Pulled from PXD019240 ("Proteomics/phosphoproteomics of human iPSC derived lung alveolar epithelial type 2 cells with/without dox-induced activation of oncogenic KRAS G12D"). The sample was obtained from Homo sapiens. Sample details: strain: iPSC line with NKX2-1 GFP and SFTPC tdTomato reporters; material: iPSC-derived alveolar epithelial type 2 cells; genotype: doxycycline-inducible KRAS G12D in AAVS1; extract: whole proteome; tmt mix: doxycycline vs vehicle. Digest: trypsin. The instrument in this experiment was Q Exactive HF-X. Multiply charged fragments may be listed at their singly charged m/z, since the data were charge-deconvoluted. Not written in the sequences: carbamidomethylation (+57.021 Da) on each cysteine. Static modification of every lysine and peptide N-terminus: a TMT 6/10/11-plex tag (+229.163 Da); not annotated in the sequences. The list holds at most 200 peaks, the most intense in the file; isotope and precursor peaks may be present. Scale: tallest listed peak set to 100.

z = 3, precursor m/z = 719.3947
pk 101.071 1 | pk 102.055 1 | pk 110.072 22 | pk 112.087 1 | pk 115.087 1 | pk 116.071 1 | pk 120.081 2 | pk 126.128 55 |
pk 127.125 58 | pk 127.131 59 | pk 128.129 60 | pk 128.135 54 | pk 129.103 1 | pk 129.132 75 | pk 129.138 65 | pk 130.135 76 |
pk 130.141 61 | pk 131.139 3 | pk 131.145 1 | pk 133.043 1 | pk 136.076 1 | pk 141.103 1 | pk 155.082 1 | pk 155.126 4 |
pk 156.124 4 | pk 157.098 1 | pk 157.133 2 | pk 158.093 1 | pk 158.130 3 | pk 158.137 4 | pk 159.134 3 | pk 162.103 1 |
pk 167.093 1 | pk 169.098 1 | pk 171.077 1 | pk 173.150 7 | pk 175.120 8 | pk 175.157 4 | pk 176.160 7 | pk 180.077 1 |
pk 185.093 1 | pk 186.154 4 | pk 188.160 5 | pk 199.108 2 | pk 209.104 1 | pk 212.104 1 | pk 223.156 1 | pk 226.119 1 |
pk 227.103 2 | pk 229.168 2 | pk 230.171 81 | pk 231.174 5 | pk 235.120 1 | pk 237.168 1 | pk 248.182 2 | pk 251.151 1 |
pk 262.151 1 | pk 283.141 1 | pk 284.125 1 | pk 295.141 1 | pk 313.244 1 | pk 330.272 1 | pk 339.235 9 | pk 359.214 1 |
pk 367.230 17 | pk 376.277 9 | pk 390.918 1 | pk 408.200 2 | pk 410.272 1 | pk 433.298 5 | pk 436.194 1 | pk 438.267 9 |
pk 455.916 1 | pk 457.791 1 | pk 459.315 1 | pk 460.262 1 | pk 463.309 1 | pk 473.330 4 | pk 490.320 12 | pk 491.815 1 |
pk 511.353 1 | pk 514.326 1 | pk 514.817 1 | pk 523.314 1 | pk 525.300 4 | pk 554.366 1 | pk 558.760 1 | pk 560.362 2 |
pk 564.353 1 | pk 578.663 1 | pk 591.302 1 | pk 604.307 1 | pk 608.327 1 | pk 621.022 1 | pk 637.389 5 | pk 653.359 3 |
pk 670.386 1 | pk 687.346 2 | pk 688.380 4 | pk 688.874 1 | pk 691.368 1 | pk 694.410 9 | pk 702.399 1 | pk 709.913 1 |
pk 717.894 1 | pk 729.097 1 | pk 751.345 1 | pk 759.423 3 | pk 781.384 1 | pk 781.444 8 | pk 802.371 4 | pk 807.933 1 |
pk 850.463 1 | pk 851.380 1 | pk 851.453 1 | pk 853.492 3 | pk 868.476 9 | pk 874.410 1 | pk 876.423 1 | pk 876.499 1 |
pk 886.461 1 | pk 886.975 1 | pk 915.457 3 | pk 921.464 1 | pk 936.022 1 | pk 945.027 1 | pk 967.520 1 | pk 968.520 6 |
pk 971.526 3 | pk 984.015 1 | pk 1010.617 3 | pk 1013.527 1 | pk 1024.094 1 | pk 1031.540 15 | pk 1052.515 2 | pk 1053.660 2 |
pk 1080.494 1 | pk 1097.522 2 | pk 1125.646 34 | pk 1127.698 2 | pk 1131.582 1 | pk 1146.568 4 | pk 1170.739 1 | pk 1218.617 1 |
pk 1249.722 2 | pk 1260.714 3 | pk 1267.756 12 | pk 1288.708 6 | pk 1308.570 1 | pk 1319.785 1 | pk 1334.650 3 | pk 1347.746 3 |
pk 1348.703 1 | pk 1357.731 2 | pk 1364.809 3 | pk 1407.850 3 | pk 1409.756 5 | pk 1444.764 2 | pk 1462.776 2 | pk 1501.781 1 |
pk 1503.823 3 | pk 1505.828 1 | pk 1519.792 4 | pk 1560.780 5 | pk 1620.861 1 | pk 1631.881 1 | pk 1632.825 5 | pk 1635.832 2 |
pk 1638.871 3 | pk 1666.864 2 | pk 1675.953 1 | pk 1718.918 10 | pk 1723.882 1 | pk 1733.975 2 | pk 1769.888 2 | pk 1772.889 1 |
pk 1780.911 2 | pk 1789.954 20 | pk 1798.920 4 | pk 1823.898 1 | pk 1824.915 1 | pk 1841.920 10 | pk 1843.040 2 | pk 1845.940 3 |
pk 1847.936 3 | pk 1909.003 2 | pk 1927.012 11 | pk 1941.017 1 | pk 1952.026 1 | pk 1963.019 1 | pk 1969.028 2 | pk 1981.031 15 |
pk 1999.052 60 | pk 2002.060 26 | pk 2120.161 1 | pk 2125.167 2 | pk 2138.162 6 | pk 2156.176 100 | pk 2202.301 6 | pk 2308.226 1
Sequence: HASQKDYSSGFGGK, probability 99%
Modified residues: only the fixed ones
Elemental formula: C87[13C]12H153N22[15N]3O28
Explained intensity: 72%
Protein's organism: Homo sapiens
Stretches of unproven order: none
Assignments: 101.071 immonium Q; 110.072 immonium H; 120.081 immonium F; 126.128 reporter; 127.125 reporter; 127.131 reporter; 128.129 reporter; 128.135 reporter; 129.132 reporter; 129.138 reporter; 130.135 reporter; 130.141 reporter; 131.139 reporter; 131.145 reporter; 136.076 immonium Y; 230.171 tag ion; 231.174 tag ion M+1; 339.235 a1; 367.230 b1; 376.277 y1; 410.272 a2; 433.298 y2; 438.267 b2; 490.320 y3; 525.300 b3; 637.389 y4; 653.359 b4; 688.380 b8^2; 694.410 y5; 781.444 y6; 807.933 y11-NH3^2; 850.463 y7-H2O; 851.453 y7-NH3; 868.476 y7; 886.975 y13-NH3^2; 1010.617 b5; 1013.527 y8-H2O; 1031.540 y8; 1125.646 b6; 1146.568 y9; 1260.714 a7; 1288.708 b7; 1357.731 b8-H2O; 1444.764 b9-H2O; 1462.776 b9; 1501.781 b10-H2O; 1503.823 y10; 1519.792 b10; 1631.881 y11; 1638.871 a11; 1666.864 b11; 1718.918 y12; 1723.882 b12; 1780.911 b13; 1789.954 y13; 2156.176 precursor